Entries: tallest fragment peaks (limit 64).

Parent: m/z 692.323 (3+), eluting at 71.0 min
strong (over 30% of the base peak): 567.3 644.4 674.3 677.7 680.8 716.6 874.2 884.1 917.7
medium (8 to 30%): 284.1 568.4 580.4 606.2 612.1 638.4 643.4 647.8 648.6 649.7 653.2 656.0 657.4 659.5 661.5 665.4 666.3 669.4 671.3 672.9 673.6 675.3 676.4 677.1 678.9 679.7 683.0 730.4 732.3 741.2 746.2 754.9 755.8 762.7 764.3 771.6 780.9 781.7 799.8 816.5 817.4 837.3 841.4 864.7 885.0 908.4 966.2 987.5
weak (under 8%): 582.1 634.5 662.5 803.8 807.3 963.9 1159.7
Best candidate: (cam)-SPSWEPFRDWYPAHSR [favoured, 80%]
Observed mass: 2073.947 Da
Fragment assignments: y5 567.3 | y5^2 284.1 | y6 730.4 | y11^2 716.6 | y12^2 780.9 | y13^2 874.2 | y14^2 917.7 | y14^3 612.1 | y15^2 966.2 | b5 644.4 | b6 741.2 | b9 1159.7 | b9^2 580.4 | b10^2 673.6 | b11^2 754.9 | b12^2 803.8 | b15^3 634.5 | y5 13C 568.4

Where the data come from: organism=Mus musculus. The sample was digested using trypsin. How were the spectra acquired? On LTQ Orbitrap Elite, using CID. Expect fragment mass errors of up to 0.5 m/z.